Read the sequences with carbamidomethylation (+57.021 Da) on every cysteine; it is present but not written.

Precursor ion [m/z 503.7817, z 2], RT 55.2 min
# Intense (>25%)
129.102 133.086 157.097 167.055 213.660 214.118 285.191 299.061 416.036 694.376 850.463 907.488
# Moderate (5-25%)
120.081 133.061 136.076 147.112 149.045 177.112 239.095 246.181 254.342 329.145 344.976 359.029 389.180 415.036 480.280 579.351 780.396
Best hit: VGGVDVSFVK (prob. 0.99)
Calculated mass: 1005.5495 Da
Precursor mass error: -0.6 ppm
Explained intensity: 45%
Cleavages seen: 8 of 9
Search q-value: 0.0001
Measured neutral mass: 1005.549 Da
Fragment annotation:
147.112: y1
246.181: y2
480.280: y4
579.351: y5
694.376: y6
850.463: y8
907.488: y9
157.097: b2
214.118: b3
129.102: a2
329.145: internal GGVD
120.081: imm(F)

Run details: The biological material was derived from Mus musculus. Recorded for this sample: strain: mHippoE-2; material: hippocampal cell line lysate; extract: RNA pulldown, streptavidin-agarose, biotin elution. The proteins underwent trypsin digestion. MS used: Q Exactive HF.